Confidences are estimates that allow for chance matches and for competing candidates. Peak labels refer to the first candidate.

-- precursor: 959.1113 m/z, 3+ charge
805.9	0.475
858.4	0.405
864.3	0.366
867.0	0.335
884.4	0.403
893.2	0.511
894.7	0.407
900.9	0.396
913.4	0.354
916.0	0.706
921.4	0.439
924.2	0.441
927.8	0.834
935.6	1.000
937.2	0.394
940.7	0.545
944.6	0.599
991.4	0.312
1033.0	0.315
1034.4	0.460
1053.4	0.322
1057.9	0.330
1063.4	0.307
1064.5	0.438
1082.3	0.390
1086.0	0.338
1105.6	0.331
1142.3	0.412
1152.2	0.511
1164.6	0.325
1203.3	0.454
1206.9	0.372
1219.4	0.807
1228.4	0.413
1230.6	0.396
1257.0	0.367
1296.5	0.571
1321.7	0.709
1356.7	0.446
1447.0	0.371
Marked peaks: b21^2+ 1321.7, y11 1296.5, y13^2+ 805.9, y9 1034.4, b14^2+ or y22^3+ 921.4, b19^2+ 1228.4, y17^2+ 1082.3, b20^2+ 1257.0
Candidate peptides:
#1 IMKPQDFEYIWQN[Deamidated]FVEQEEGESK - leaning, 65%
#2 IMKPQDFEYIWQ[Deamidated]NFVEQEEGESK - doubtful, 15%
#3 something unlisted - doubtful, 20%
Measured neutral mass: 2874.312 Da

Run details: Enzymatic digestion was performed using trypsin. The peptide ions were fragmented by CID. Expect fragment mass errors of up to 0.5 m/z.